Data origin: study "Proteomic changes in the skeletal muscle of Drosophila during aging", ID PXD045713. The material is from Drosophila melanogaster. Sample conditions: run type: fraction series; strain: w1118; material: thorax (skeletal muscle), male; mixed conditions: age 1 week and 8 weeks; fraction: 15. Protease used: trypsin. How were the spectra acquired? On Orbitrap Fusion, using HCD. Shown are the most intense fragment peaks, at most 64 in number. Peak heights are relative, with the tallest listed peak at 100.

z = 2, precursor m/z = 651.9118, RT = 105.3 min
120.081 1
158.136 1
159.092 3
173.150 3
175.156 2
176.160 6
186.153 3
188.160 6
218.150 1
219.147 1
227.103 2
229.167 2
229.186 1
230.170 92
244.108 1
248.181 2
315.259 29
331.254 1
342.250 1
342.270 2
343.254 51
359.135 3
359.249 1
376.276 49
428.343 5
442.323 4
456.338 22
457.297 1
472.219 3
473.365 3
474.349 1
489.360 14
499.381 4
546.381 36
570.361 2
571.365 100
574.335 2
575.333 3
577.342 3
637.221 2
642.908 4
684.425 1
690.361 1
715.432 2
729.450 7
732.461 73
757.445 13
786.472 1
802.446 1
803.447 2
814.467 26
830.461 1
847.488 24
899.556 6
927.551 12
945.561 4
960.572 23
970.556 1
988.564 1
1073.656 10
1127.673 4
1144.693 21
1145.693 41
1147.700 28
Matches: {"[+229.1629]-LLDWGIK[+229.1629]": "99%"}
Modified residues: a TMT 6/10/11-plex tag on the N-terminus and a TMT 6/10/11-plex tag on K7
Formula: C57[13C]8H105N11[15N]2O14
Theoretical neutral mass: 1301.8113 Da
Error: -1.7 ppm
Cleavages seen: 6 of 6
Measured neutral mass: 1301.809 Da
Order not shown by the fragments: none
Peak labels:
159.092: imm(W)
230.170: intact tag
244.108: WG internal
315.259: a1
343.254: b1
359.135: DWG internal
359.249: y1-NH3
376.276: y1
428.343: a2
456.338: b2
472.219: LDWG internal
489.360: y2
546.381: y3
571.365: b3
642.908: p-H2O^2
715.432: y4-NH3
729.450: a4
732.461: y4
757.445: b4
786.472: a5
814.467: b5
830.461: y5-NH3
847.488: y5
899.556: a6
927.551: b6
960.572: y6